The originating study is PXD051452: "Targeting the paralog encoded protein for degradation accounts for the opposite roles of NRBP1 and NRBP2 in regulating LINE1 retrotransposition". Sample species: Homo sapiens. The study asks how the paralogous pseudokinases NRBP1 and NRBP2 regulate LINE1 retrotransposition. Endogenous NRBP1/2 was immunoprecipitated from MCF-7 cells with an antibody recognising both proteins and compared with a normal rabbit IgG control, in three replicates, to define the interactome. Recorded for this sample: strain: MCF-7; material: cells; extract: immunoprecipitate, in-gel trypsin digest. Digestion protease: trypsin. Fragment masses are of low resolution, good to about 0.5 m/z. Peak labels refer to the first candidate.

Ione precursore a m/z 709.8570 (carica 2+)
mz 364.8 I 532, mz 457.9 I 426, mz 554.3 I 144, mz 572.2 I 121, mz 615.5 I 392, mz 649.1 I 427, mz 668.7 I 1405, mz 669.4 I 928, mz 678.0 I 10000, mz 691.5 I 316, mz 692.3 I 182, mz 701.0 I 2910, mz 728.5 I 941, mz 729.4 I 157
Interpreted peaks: [(701.0, "prec-H2O^2+"), (728.5, "y6"), (364.8, "y6^2+"), (457.9, "y8^2+"), (615.5, "y5"), (691.5, "b6"), (692.3, "b6 iso1"), (729.4, "y6 iso1")]
Peptide candidates:
1) [Acetyl]-M[Oxidation]SVEADINGLRR [0.35]